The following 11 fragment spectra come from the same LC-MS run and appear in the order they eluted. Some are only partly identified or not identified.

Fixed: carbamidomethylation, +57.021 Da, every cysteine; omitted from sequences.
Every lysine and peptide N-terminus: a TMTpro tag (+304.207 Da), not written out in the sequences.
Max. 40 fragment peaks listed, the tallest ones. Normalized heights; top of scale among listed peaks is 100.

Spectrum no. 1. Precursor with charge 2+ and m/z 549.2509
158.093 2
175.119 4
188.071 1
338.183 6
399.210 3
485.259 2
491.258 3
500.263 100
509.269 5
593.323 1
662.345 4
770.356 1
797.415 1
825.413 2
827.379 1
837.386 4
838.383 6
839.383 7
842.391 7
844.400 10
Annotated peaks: y1 +R at 175.119 | y2 +Y at 338.183 | b4 at 593.323 | y1-NH3 at 158.093 | b5-H3PO4 at 662.345 | b6-H3PO4 at 825.413 | prec-H3PO4^2+ at 500.263
Matches:
  SSGGS[Phospho]YR (prob. 95%)
Intensity explained: 70%; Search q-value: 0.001; Measured neutral mass: 1096.487 Da; Stretches of unproven order: S1-G4

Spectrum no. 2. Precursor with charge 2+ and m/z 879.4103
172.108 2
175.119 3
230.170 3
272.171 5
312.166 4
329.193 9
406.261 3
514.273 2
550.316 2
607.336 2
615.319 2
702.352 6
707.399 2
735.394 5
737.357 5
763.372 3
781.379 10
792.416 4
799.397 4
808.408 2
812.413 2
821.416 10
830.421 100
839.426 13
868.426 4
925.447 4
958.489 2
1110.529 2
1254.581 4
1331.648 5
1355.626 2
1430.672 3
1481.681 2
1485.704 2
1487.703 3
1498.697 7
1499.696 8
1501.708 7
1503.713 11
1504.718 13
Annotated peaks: y1 +R at 175.119 | y3 +PG at 329.193 | y5 +GQ at 514.273 | y6 +T at 615.319 | y7 +S at 702.352 | b1 +T at 406.261 | b3 +GS at 550.316 | b4 +G at 607.336 | b5 +Q at 735.394 | b6 +G at 792.416 | y3-NH3 at 312.166 | y9-H3PO4 at 868.426 | y10-H3PO4 at 925.447 | y12-H3PO4 at 1110.529 | y14-H3PO4 at 1254.581 | b8-H3PO4 at 958.489 | b12-H3PO4 at 1331.648 | a5 at 707.399 | prec-H3PO4^2+ at 830.421
Matches:
  TGSGQGPS[Phospho]STGQPGR (prob. 95%)
Intensity explained: 59%; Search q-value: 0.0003; Measured neutral mass: 1756.806 Da; Stretches of unproven order: G2-S3, P7-S8, G11-Q12, P13-G14

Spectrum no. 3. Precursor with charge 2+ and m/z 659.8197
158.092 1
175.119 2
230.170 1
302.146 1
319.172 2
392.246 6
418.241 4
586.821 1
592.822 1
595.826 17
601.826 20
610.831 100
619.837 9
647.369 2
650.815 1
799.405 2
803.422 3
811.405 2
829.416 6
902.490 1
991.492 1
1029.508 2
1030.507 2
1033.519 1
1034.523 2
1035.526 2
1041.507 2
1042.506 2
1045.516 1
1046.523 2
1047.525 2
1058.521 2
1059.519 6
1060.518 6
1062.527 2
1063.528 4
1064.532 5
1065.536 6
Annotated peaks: y1 +R at 175.119 | y3 +GS at 319.172 | y4 +V at 418.241 | b1 +S at 392.246 | b4 +PSA at 647.369 | y1-NH3 at 158.092 | y3-NH3 at 302.146 | y9-H3PO4 at 829.416 | b6-H3PO4 at 803.422 | b7-H3PO4 at 902.490 | prec-H3PO4^2+ at 610.831 | prec-H2O^2+ at 650.815
Matches:
  SPSASS[Phospho]VGSR (prob. 50%)
  SPSAS[Phospho]SVGSR (prob. 45%)
These differ only in where the modification sits.
Measured neutral mass: 1317.625 Da

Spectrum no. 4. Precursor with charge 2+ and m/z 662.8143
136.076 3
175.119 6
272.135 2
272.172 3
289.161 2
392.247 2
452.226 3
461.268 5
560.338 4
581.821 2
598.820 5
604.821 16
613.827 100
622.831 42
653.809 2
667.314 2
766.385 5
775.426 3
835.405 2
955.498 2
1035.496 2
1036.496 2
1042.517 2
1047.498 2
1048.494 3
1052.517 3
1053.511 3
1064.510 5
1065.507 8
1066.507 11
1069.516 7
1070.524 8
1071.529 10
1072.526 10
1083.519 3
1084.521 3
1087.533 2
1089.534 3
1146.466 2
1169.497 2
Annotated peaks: y1 +R at 175.119 | y2 +N at 289.161 | y3 +Y at 452.226 | y5 +SQ at 667.314 | y6 +V at 766.385 | b1 +S at 392.247 | y2-NH3 at 272.135 | y7-H3PO4 at 835.405 | b2-H3PO4 at 461.268 | b3-H3PO4 at 560.338 | b5-H3PO4 at 775.426 | prec-H3PO4^2+ at 613.827 | prec-H2O^2+ at 653.809 | imm. Y at 136.076
Matches:
  SS[Phospho]VSQYNR (prob. 95%)
Intensity explained: 46%; Measured neutral mass: 1323.614 Da; Stretches of unproven order: S4-Q5

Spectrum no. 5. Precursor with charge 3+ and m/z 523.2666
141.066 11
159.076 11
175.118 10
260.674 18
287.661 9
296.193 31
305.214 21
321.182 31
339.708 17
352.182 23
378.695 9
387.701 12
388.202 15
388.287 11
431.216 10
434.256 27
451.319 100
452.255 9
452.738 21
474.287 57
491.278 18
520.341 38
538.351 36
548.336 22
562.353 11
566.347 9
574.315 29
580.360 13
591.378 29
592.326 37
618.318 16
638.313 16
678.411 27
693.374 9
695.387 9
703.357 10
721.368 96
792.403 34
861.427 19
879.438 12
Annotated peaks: y1 +K at 451.319 | y2 +S[Phospho] at 618.318 | b1 +E at 434.256 | b2 +G at 491.278 | b3 +T at 592.326 | b4 +E at 721.368 | b5 +A at 792.403 | b6 +S at 879.438 | y2-H3PO4 at 520.341 | y2-H3PO4^2+ at 260.674 | y3-H3PO4 at 591.378 | y3-H3PO4^2+ at 296.193 | y4-H3PO4 at 678.411 | y4-H3PO4^2+ at 339.708 | b3-H2O at 574.315 | b4-H2O at 703.357 | b6-H2O at 861.427 | a4 at 693.374 | int(GT-H2O) at 141.066 | int(GT) at 159.076 | whole tag at 305.214
Matches:
  EGTEASAS[Phospho]K (prob. 99%)
Intensity explained: 65%; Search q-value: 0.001; Measured neutral mass: 1566.778 Da; Stretches of unproven order: none

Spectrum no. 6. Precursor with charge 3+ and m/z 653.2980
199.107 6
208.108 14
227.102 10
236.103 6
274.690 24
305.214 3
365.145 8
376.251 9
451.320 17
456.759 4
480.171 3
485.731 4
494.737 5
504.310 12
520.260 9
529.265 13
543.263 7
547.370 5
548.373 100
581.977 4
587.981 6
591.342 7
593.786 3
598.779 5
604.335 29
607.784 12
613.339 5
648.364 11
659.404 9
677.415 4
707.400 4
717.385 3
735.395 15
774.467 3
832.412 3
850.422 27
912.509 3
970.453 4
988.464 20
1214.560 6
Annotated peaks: y1 +K at 451.320 | y2 +P at 548.373 | y2^2+ at 274.690 | y3 +E at 677.415 | y4 +P at 774.467 | b1 +A at 376.251 | b2 +Q at 504.310 | b3 +S at 591.342 | b4 +G at 648.364 | b5 +S at 735.395 | b6 +D at 850.422 | y3-H2O at 659.404 | b5-H2O at 717.385 | b6-H2O at 832.412 | a5 at 707.400 | int(PE-CO) at 199.107 | int(PE) at 227.102 | whole tag at 305.214
Matches:
  AQSGSDS[Phospho]S[Phospho]PEPK (prob. 99%)
Intensity explained: 61%; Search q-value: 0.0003; Measured neutral mass: 1956.872 Da; Stretches of unproven order: none

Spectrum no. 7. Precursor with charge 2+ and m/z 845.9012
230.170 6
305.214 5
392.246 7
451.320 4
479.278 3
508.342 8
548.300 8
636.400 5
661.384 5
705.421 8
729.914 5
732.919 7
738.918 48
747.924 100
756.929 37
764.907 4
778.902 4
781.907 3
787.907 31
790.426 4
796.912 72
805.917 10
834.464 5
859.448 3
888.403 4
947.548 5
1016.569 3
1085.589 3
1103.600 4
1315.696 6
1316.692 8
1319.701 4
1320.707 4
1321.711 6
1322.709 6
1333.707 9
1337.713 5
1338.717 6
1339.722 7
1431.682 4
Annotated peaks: y1 +K at 451.320 | y2 +G at 508.342 | y3 +Q at 636.400 | b1 +S at 392.246 | b2 +S at 479.278 | b5 +S[Phospho]LE at 888.403 | y4-H3PO4 at 705.421 | y5-H3PO4 at 834.464 | y6-H3PO4 at 947.548 | b3-H3PO4 at 548.300 | b4-H3PO4 at 661.384 | b5-H3PO4 at 790.426 | prec-H3PO4^2+ at 796.912 | whole tag at 305.214
Matches:
  SSS[Phospho]LES[Phospho]QGK (prob. 95%)
Intensity explained: 30%; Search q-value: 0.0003; Measured neutral mass: 1689.788 Da; Stretches of unproven order: S3-E5

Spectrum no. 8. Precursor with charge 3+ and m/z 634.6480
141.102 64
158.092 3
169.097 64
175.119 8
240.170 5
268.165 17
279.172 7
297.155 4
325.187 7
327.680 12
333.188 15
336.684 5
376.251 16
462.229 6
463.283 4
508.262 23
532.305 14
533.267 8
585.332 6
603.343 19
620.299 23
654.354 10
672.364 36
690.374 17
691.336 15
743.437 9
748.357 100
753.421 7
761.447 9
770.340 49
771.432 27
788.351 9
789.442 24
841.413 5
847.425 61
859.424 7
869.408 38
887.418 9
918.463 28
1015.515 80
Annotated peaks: y1 +R at 175.119 | y3 +GT at 333.188 | y4 +E at 462.229 | y5 +A at 533.267 | y6 +S at 620.299 | y7 +A at 691.336 | y8 +G at 748.357 | y9 +V at 847.425 | y10 +A at 918.463 | y11 +P at 1015.515 | y11^2+ at 508.262 | b1 +A at 376.251 | b2 +S at 463.283 | b5 +S[Phospho]AS at 788.351 | b6 +V at 887.418 | y1-NH3 at 158.092 | b3-H3PO4 at 532.305 | b4-H3PO4 at 603.343 | b5-H3PO4 at 690.374 | b5-H2O at 770.340 | b6-H3PO4 at 789.442 | b6-H2O at 869.408 | a6 at 859.424 | int(PA-CO) at 141.102 | int(PA) at 169.097 | int(VPA) at 268.165 | int(PAVG) at 325.187
Matches:
  ASS[Phospho]ASVPAVGASAEGTR (prob. 95%)
Intensity explained: 84%; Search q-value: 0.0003; Measured neutral mass: 1900.922 Da; Stretches of unproven order: S3-S5, G15-T16

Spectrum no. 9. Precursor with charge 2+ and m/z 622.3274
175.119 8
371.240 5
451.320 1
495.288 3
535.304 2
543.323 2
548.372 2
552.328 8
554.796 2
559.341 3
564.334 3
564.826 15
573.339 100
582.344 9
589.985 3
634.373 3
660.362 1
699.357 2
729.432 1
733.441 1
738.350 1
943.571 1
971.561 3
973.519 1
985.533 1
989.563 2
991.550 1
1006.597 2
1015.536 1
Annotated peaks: y1 +R at 175.119 | b4-H3PO4 at 729.432 | b6-H3PO4 at 971.561 | prec-H3PO4^2+ at 573.339
Matches:
  RAQS[Phospho]IER (prob. 90%)
Intensity explained: 59%; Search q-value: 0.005; Measured neutral mass: 1242.640 Da; Stretches of unproven order: R1-E6

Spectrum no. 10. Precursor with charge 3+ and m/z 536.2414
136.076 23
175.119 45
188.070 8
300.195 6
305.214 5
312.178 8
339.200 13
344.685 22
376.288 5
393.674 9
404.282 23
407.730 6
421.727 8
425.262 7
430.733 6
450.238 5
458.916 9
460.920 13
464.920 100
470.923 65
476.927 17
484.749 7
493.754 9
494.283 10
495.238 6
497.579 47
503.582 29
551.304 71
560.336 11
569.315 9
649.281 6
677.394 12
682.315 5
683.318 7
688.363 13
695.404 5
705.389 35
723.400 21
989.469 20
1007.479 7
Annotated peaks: y1 +R at 175.119 | y2 +H at 312.178 | y3 +L at 425.262 | y5 +GS[Phospho] at 649.281 | y6^2+ +H at 393.674 | b1 +V at 404.282 | y4-H3PO4 at 494.283 | y5-H3PO4 at 551.304 | y6-H3PO4 at 688.363 | y6-H3PO4^2+ at 344.685 | b3-H3PO4 at 560.336 | b4-H3PO4 at 723.400 | b5-H3PO4^2+ at 430.733 | a1 at 376.288 | prec-H3PO4^3+ at 503.582 | imm. Y at 136.076 | whole tag at 305.214
Matches:
  VS[Phospho]SYHGS[Phospho]LHR (prob. 50%)
  VSS[Phospho]YHGS[Phospho]LHR (prob. 50%)
These differ only in where the modification sits.
Measured neutral mass: 1605.702 Da

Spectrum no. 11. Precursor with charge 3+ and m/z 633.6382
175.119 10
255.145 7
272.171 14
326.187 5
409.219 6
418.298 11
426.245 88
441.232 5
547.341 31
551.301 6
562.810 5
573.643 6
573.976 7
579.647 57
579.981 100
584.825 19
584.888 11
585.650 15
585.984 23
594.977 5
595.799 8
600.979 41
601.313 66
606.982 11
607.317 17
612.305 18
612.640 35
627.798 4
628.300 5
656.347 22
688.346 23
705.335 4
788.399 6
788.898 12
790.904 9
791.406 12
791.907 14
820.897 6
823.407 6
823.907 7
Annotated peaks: y1 +R at 175.119 | y2 +P at 272.171 | y4 +PG at 426.245 | b1 +L at 418.298 | b2 +E at 547.341 | y2-NH3 at 255.145 | y4-NH3 at 409.219 | y6-H3PO4^2+ at 326.187 | y8-H3PO4^2+ at 441.232 | y11-H3PO4^2+ at 627.798 | b9-H3PO4^2+ at 688.346 | prec-H3PO4^3+ at 600.979 | prec-CH4SO^3+ at 612.305 | prec-H3PO4^3+ isotope at 601.313 | prec-CH4SO^3+ isotope at 612.640 | y11-H3PO4^2+ isotope at 628.300
Matches:
  LEPM[Oxidation]ETERS[Phospho]PGPR (prob. 98%)
Intensity explained: 49%; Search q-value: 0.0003; Measured neutral mass: 1897.893 Da; Stretches of unproven order: P3-S9, P10-G11

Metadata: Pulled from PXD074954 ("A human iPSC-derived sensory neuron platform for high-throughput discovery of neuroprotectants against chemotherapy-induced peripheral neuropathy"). Taxon: Homo sapiens. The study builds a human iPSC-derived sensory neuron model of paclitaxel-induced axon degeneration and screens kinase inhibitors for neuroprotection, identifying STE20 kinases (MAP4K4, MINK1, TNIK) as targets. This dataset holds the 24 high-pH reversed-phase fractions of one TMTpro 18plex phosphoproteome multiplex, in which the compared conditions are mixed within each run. Experimental condition: run type: fraction series; extract: Fe-NTA phosphopeptide enrichment; fraction: 9. The enzyme used for digestion was trypsin. MS/MS on Orbitrap Ascend, fragmentation by HCD.